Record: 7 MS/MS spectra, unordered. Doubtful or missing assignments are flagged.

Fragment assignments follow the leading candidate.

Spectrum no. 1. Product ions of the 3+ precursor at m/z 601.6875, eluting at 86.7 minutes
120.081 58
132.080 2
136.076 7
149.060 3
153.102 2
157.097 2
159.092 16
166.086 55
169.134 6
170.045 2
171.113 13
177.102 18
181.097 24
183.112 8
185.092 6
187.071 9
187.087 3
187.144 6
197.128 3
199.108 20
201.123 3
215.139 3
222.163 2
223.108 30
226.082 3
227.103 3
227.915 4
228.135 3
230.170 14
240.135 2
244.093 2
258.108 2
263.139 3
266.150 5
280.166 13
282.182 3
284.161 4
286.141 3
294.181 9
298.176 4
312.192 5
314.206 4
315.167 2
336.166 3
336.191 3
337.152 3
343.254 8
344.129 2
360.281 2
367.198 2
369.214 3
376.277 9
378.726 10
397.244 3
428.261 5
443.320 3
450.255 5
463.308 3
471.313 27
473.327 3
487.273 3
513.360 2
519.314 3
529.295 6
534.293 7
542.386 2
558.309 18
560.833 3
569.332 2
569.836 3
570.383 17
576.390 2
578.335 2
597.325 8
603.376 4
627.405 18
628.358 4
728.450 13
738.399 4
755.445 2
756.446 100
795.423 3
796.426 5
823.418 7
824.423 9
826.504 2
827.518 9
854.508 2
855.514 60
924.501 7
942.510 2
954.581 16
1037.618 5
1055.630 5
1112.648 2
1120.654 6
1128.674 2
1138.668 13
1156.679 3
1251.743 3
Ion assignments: 166.086 is y1 +F, 223.108 is y2 +G, 336.191 is y3 +I, 534.293 is y5 +PT, 343.254 is b1 +[TMT6plex]-L, 471.313 is b2 +Q, 570.383 is b3 +V, 627.405 is b4 +G, 756.446 is b5 +E, 855.514 is b6 +V, 954.581 is b7 +V, 1055.630 is b8 +T, 1156.679 is b9 +T, 1037.618 is b8-H2O, 1138.668 is b9-H2O, 1251.743 is b10-H2O, 443.320 is a2, 542.386 is a3, 728.450 is a5, 827.518 is a6, 157.097 is VG internal, 171.113 is IG internal, 181.097 is PT-H2O internal, 183.112 is VT-H2O internal, 187.071 is GE internal, 187.144 is TI-CO internal, 197.128 is TI-H2O internal, 199.108 is PT internal, 201.123 is VT internal, 215.139 is TI internal, 228.135 is QV internal, 286.141 is VGE internal, 294.181 is TIP-H2O internal, 312.192 is TIP internal, 369.214 is PTIG internal, 120.081 is imm. F, 230.170 is tag ion
Peptide call: [TMT6plex]-LQVGEVVTTIPTIGF
Confidence in the match: confident
Modifications: a TMT 6/10/11-plex tag on the N-terminus
Matched intensity: 67%
Cleavages seen: 13 of 14
Protein's organism: Homo sapiens
Neutral mass: 1802.041 Da

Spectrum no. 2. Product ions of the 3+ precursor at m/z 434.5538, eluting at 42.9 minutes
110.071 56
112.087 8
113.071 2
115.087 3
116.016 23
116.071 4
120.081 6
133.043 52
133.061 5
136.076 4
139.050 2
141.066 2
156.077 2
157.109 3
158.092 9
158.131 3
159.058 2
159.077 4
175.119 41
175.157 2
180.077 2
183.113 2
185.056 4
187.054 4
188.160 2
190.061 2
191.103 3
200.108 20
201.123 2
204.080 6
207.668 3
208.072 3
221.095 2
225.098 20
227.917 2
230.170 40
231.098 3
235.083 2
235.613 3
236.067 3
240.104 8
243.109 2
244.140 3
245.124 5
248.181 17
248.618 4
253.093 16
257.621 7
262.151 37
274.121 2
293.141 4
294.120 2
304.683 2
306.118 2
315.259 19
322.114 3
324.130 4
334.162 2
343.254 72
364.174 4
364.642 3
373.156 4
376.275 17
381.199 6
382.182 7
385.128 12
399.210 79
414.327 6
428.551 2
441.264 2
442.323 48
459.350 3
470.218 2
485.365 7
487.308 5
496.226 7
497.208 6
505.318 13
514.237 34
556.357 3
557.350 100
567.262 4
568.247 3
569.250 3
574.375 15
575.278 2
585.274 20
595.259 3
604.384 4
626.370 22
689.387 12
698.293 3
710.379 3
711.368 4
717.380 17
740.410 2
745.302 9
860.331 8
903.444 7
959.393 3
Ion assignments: 175.119 is y1 +R, 262.151 is y2 +S, 399.210 is y3 +H, 200.108 is y3 2+, 514.237 is y4 +D, 257.621 is y4 2+, 585.274 is y5 +A, 293.141 is y5 2+, 745.302 is y6 +C[Carbamidomethyl], 373.156 is y6 2+, 860.331 is y7 +D, 959.393 is y8 +V, 343.254 is b1 +[TMT6plex]-L, 442.323 is b2 +V, 557.350 is b3 +D, 717.380 is b4 +C[Carbamidomethyl], 903.444 is b6 +AD, 157.109 is y1-H2O, 158.092 is y1-NH3, 244.140 is y2-H2O, 245.124 is y2-NH3, 381.199 is y3-H2O, 382.182 is y3-NH3, 191.103 is y3-H2O 2+, 496.226 is y4-H2O, 497.208 is y4-NH3, 248.618 is y4-H2O 2+, 567.262 is y5-H2O, 568.247 is y5-NH3, 364.642 is y6-NH3 2+, 315.259 is a1, 414.327 is a2, 689.387 is a4, 428.551 is prec-H2O 3+, 225.098 is HS internal, 253.093 is DH internal, 324.130 is ADH internal, 110.071 is imm. H, 112.087 is imm. R-NH3, 133.043 is imm. C(cam), 230.170 is tag ion
Peptide call: [TMT6plex]-LVDC[Carbamidomethyl]ADHSR
Confidence in the match: confident
Modifications: a TMT 6/10/11-plex tag on the N-terminus and carbamidomethylation on C4
Matched intensity: 74%
Cleavages seen: 8 of 8
Protein's organism: Homo sapiens
Neutral mass: 1300.640 Da

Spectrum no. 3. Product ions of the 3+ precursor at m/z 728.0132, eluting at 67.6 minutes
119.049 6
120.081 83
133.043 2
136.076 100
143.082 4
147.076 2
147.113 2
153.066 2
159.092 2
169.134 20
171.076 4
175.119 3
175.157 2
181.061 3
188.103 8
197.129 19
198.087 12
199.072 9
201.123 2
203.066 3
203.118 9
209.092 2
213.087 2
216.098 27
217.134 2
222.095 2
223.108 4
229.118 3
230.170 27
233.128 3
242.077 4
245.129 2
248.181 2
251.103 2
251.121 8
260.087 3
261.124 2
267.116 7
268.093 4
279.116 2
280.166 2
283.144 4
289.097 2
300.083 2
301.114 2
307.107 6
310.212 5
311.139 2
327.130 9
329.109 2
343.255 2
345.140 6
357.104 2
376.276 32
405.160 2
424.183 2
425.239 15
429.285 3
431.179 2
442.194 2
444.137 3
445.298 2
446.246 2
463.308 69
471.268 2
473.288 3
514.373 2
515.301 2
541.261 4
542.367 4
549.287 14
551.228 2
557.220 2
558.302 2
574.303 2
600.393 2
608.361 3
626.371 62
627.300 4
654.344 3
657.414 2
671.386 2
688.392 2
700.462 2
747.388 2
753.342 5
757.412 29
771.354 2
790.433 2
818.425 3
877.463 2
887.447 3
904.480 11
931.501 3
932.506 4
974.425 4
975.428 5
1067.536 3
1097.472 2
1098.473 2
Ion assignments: 376.276 is y1 +K[TMT6plex], 463.308 is y2 +S, 626.371 is y3 +Y, 757.412 is y4 +M, 904.480 is y5 +F, 1067.536 is y6 +Y, 216.098 is b2 +NT, 345.140 is b3 +E, 442.194 is b4 +P, 541.261 is b5 +V, 654.344 is b6 +L, 445.298 is y2-H2O, 608.361 is y3-H2O, 887.447 is y5-NH3, 198.087 is b2-H2O, 199.072 is b2-NH3, 327.130 is b3-H2O, 424.183 is b4-H2O, 1097.472 is b11-H2O, 188.103 is a2, 169.134 is PV-CO internal, 197.129 is PV internal, 201.123 is LD-CO internal, 203.066 is DS internal, 223.108 is SY-CO internal, 229.118 is LD internal, 242.077 is SDG-H2O internal, 251.103 is SY internal, 251.121 is FM-CO internal, 260.087 is SDG internal, 279.116 is FM internal, 283.144 is YF-CO internal, 310.212 is PVL internal, 311.139 is YF internal, 425.239 is PVLD internal, 431.179 is LDSD internal, 627.300 is PVLDSD internal, 120.081 is imm. F, 136.076 is imm. Y, 230.170 is tag ion, 1098.473 is b11-H2O isotope
Peptide call: NTEPVLDSDGSYFMYSK[TMT6plex]
Confidence in the match: confident
Modifications: a TMT 6/10/11-plex tag on K17
Matched intensity: 78%
Cleavages seen: 11 of 16
Neutral mass: 2181.018 Da

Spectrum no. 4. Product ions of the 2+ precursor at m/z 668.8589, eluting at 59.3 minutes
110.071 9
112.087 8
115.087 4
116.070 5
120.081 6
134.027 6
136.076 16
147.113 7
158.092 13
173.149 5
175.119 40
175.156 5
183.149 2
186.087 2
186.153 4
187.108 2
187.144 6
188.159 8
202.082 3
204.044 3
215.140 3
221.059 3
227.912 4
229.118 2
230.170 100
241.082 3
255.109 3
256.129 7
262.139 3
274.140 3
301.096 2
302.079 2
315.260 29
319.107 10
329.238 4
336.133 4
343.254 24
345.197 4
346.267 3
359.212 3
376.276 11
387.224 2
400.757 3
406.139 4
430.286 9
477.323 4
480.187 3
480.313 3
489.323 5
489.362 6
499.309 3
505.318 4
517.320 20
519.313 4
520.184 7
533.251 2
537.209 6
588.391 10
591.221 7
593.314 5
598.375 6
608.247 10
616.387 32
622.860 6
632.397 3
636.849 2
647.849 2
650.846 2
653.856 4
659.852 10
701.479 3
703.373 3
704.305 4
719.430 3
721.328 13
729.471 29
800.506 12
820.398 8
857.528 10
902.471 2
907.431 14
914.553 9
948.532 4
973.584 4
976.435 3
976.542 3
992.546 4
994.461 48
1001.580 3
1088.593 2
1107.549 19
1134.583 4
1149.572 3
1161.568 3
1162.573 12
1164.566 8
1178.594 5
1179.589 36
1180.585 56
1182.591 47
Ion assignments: -
Peptide call: not identified
Neutral mass: 1335.703 Da

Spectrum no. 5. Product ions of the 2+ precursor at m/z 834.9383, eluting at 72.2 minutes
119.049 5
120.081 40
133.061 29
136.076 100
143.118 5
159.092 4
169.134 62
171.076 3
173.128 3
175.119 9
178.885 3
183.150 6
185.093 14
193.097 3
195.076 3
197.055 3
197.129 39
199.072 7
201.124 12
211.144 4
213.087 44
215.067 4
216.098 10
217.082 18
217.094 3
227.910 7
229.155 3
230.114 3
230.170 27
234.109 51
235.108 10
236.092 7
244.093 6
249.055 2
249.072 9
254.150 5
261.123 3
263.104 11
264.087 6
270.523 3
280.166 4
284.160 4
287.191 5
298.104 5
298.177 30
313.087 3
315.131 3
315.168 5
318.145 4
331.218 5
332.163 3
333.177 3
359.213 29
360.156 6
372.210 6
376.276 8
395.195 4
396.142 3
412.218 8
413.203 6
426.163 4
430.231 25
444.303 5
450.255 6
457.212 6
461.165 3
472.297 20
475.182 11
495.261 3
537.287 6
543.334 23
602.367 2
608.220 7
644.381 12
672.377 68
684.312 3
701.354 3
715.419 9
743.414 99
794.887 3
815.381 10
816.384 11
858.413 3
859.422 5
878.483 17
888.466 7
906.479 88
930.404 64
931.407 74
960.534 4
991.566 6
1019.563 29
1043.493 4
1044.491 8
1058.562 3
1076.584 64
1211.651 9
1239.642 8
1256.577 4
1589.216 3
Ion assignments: 133.061 is y1 +N, 234.109 is y2 +T, 333.177 is y3 +V, 430.231 is y4 +P, 359.213 is b1 +[TMT6plex]-E, 472.297 is b2 +I, 543.334 is b3 +A, 672.377 is b4 +E, 743.414 is b5 +A, 906.479 is b6 +Y, 1019.563 is b7 +L, 1076.584 is b8 +G, 1239.642 is b9 +Y, 216.098 is y2-H2O, 217.082 is y2-NH3, 315.168 is y3-H2O, 412.218 is y4-H2O, 413.203 is y4-NH3, 888.466 is b6-H2O, 331.218 is a1, 444.303 is a2, 644.381 is a4, 715.419 is a5, 878.483 is a6, 991.566 is a7, 1211.651 is a9, 169.134 is PV-CO internal, 173.128 is VT-CO internal, 197.129 is PV internal, 201.124 is VT internal, 235.108 is AY internal, 261.123 is YP internal, 280.166 is PVT-H2O internal, 298.177 is PVT internal, 318.145 is GYP internal, 136.076 is imm. Y, 230.170 is tag ion
Peptide call: [TMT6plex]-EIAEAYLGYPVTN
Confidence in the match: confident
Modifications: a TMT 6/10/11-plex tag on the N-terminus
Matched intensity: 65%
Cleavages seen: 12 of 12
Protein's organism: Homo sapiens
Neutral mass: 1667.862 Da

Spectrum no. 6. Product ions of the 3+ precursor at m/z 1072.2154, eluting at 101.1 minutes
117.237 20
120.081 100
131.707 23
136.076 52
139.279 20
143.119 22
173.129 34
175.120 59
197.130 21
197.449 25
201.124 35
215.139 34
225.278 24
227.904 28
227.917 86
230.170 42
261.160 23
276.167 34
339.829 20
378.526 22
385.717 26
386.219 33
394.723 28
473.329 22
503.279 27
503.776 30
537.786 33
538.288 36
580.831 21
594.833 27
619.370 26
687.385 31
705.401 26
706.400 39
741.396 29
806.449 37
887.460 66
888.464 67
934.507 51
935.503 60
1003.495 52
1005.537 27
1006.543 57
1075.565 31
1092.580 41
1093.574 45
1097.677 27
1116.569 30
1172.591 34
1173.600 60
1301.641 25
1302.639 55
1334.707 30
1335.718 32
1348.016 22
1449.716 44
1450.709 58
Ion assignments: 175.120 is y1 +R, 276.167 is y2 +T, 887.460 is y7, 705.401 is b5, 806.449 is b6 +T, 934.507 is b7 +Q, 1005.537 is b8 +A, 1092.580 is b9 +S, 1334.707 is b11 +IE, 687.385 is b5-H2O, 120.081 is imm. F, 136.076 is imm. Y, 230.170 is tag ion, 706.400 is b5 isotope, 888.464 is y7 isotope, 935.503 is b7 isotope, 1006.543 is b8 isotope, 1093.574 is b9 isotope, 1335.718 is b11 isotope
Peptide call: [TMT6plex]-TLSSSTQASIEIDSLYEGVDFYTSITR isolated at M+2
Confidence in the match: probable
Modifications: a TMT 6/10/11-plex tag on the N-terminus
Matched intensity: 42%
Cleavages seen: 9 of 26
Protein's organism: Homo sapiens
Neutral mass: 3213.624 Da (M+2 peak)

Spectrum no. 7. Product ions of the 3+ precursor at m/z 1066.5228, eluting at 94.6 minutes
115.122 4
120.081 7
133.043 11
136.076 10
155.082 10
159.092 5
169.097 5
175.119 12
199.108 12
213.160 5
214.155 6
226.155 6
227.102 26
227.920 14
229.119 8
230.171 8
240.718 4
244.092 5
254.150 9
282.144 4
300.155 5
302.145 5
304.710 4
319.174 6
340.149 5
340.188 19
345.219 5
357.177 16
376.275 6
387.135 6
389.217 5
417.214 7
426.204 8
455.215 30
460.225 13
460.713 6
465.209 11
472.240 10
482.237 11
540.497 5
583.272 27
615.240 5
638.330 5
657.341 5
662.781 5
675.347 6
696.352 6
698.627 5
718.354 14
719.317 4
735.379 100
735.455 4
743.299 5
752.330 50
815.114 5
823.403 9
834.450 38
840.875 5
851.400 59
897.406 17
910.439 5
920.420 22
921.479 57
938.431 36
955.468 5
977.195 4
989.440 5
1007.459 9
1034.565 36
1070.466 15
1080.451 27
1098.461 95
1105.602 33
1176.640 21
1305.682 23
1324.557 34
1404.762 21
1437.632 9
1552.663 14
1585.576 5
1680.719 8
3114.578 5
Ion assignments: -
Peptide call: unknown
Neutral mass: 3196.547 Da

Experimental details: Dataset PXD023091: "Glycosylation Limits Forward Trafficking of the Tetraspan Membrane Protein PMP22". The sample was taken from Homo sapiens. Recorded for this sample: strain: HEK293; material: cell lysate; treatment: anti-myc co-immunoprecipitation (PMP22 bait); extract: anti-myc immunoprecipitate; method: TMT 6-plex, MudPIT LC-MS/MS. Protease for the digest: trypsin. The fragmentation method was HCD.